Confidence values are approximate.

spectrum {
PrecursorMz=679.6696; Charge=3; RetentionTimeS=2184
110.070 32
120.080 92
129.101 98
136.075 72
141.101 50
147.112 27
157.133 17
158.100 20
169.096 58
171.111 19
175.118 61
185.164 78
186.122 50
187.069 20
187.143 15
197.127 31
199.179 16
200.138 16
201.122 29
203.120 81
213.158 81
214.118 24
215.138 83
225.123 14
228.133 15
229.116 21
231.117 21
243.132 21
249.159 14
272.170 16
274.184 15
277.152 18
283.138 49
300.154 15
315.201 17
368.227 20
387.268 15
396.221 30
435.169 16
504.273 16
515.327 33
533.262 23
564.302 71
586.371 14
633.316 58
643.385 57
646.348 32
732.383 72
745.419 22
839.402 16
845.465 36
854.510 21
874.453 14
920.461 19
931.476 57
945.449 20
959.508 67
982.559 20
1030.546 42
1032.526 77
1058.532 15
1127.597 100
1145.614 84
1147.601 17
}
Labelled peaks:
* 175.118 = y1+
* 274.184 = y2+
* 387.268 = y3+
* 515.327 = y4+
* 643.385 = y6+
* 243.132 = b2+
* 225.123 = b2-H2O+
* 839.402 = b7-H2O+
* 215.138 = a2+
* 120.080 = imm F
Call: EIELKDEFENM[Oxidation]GAQLVR 0.90
Mods: oxidation on M11
Chemical formula: C87H141N23O31S
Monoisotopic mass: 2035.9885 Da
Error: -0.7 ppm
Precursor neutral mass: 2035.987 Da
Residues whose order the peaks leave open: E1-I2, E3-M11, G12-A13
Looks chimeric with: VLLTGEVLTAADR (2+, m/z 679.39): b2+ 213.158, y5+ 533.262, y6+ 646.348, y7+ 745.419, y8+ 874.453, y9+ 931.476, y10+ 1032.526, y11+ 1145.614

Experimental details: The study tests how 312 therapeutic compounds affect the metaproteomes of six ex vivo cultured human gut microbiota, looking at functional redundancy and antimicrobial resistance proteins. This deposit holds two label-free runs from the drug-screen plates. Conditions of this sample: organism: human gut metagenome; material: feces (ex vivo cultured gut microbiota). The protease here was trypsin. The measurements used Orbitrap Exploris 480 as the mass spectrometer and HCD for fragmentation.